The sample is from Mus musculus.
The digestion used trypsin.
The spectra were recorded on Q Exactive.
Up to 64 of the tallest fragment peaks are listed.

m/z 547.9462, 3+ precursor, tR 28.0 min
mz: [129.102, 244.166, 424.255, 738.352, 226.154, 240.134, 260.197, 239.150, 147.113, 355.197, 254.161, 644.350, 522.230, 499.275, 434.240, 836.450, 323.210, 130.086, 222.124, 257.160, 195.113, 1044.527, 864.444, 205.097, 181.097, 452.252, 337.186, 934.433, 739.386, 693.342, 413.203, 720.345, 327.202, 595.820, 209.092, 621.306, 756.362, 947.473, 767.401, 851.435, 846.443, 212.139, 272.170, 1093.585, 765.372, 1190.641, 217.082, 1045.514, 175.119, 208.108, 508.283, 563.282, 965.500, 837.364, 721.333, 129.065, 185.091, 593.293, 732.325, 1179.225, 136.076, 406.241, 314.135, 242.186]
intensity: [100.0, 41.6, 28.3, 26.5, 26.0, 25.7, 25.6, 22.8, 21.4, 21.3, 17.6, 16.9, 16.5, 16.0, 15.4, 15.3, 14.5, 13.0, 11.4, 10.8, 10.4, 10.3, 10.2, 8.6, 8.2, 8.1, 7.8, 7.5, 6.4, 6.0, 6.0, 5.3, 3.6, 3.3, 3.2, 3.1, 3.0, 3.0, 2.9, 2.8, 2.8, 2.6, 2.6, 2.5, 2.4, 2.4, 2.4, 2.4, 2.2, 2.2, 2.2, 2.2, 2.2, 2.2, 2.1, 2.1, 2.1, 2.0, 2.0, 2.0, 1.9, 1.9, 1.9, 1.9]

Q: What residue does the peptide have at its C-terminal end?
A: Lysine (K).

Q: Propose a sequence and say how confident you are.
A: KQPPKEPSEVPT(ph)PK
Probability correct: 0.99

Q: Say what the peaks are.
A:
| m/z | ion |
|---|---|
| 147.113 | y1 |
| 244.166 | y2 |
| 522.230 | y4 |
| 621.306 | y5 |
| 837.364 | y7 |
| 934.433 | y8 |
| 693.342 | y12^2 |
| 257.160 | b2 |
| 129.102 | y1-H2O |
| 130.086 | y1-NH3 |
| 226.154 | y2-H2O |
| 327.202 | y3-H3PO4 |
| 424.255 | y4-H3PO4 |
| 732.325 | y6-H2O |
| 739.386 | y7-H3PO4 |
| 836.450 | y8-H3PO4 |
| 965.500 | y9-H3PO4 |
| 1093.585 | y10-H3PO4 |
| 1190.641 | y11-H3PO4 |
| 595.820 | y11-H3PO4^2 |
| 644.350 | y12-H3PO4^2 |
| 239.150 | b2-H2O |
| 240.134 | b2-NH3 |
| 337.186 | b3-NH3 |
| 434.240 | b4-NH3 |
| 185.091 | int PS |
| 195.113 | int PP |
| 217.082 | int SE |
| 314.135 | int EPS |
| 323.210 | int PPK |
| 355.197 | int PKE |
| 413.203 | int PSEV |
| 452.252 | int PPKE |

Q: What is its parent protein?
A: High mobility group protein HMG-I/HMG-Y (Q3TVP0), residues 31 to 44; it is shared, with other genes numbering 1.